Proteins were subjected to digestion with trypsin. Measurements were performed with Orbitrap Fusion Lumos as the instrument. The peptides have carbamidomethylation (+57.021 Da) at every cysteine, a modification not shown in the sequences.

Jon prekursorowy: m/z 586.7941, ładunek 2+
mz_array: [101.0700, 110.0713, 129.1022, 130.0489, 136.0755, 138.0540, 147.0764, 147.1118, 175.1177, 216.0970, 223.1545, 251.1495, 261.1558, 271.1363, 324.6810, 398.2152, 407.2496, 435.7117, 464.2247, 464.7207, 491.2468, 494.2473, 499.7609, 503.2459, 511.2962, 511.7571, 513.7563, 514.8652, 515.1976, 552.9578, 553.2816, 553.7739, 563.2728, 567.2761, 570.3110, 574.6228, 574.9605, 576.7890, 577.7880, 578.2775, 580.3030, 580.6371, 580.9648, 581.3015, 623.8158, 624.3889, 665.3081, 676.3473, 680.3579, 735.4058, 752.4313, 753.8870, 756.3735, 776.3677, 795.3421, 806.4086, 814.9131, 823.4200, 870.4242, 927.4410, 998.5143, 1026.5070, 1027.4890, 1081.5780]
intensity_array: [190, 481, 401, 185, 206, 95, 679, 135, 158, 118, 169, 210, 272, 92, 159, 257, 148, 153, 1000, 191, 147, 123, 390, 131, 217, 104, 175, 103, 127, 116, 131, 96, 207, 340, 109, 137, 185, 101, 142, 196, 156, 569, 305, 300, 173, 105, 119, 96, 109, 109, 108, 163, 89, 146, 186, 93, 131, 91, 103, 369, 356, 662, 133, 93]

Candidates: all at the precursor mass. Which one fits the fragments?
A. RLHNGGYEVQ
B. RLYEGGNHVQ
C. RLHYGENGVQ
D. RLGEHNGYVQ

Candidate C.

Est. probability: 99%
Fragment ions: {"147.0764": "y1", "407.2496": "b3", "570.3110": "b4", "756.3735": "b6", "870.4242": "b7", "435.7117": "b7 2+", "927.4410": "b8", "464.2247": "b8 2+", "1026.5070": "b9", "513.7563": "b9 2+", "130.0489": "y1-NH3", "553.2816": "b4-NH3", "998.5143": "a9", "577.7880": "p-H2O 2+", "578.2775": "p-NH3 2+", "271.1363": "internal-NGV", "101.0700": "Q immonium", "110.0713": "H immonium", "136.0755": "Y immonium"}